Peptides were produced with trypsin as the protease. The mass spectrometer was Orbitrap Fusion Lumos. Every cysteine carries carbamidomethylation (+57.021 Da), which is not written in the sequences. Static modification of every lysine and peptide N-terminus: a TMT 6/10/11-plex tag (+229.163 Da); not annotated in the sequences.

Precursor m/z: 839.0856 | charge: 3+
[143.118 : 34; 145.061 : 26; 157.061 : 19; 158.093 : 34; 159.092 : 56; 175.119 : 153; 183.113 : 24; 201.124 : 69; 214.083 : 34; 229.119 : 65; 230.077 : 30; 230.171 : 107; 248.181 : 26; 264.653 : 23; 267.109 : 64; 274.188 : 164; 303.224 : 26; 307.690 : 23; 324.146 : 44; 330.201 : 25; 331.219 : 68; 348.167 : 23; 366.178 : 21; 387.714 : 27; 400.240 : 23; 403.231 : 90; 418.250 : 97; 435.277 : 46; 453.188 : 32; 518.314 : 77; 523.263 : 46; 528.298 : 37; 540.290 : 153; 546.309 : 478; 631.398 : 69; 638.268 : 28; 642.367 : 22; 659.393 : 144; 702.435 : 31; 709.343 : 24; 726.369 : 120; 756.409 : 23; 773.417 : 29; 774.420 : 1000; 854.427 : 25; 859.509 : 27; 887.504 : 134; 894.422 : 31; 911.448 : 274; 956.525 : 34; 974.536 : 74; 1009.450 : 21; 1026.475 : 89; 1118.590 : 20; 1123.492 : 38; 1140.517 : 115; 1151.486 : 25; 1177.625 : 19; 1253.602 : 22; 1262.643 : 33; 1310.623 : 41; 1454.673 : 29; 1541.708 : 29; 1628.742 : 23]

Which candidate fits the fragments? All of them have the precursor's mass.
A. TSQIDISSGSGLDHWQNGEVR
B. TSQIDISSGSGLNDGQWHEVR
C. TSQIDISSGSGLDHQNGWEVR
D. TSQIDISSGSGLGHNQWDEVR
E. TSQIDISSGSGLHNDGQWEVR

Chosen: B (TSQIDISSGSGLNDGQWHEVR). Matches among the b and y ions: 18 for A, 23 for B, 18 for C, 18 for D and 18 for E.

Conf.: 99%
Assignments: y1 = 175.119, y2 = 274.188, y3 = 403.231, y4 = 540.290, y5 = 726.369, y6 = 854.427, y7 = 911.448, y8 = 1026.475, y9 = 1140.517, y10 = 1253.602, y11 = 1310.623, y13 = 1454.673, y14 = 1541.708, y15 = 1628.742, b1 = 331.219, b2 = 418.250, b3 = 546.309, b4 = 659.393, b5 = 774.420, b6 = 887.504, b7 = 974.536, b9 = 1118.590, b11 = 1262.643, y1-NH3 = 158.093, y4-NH3 = 523.263, y5-NH3 = 709.343, y7-NH3 = 894.422, y8-NH3 = 1009.450, y9-NH3 = 1123.492, b2-H2O = 400.240, b3-H2O = 528.298, b4-NH3 = 642.367, b5-H2O = 756.409, b7-H2O = 956.525, a1 = 303.224, a3 = 518.314, a4 = 631.398, a6 = 859.509, int SG = 145.061, int IS-H2O = 183.113, int IS = 201.124, int ID = 229.119, int ND = 230.077, int HE = 267.109, int WH = 324.146, int HEV-H2O = 348.167, int HEV = 366.178, int WHE = 453.188, Imm-W = 159.092, intact tag = 230.171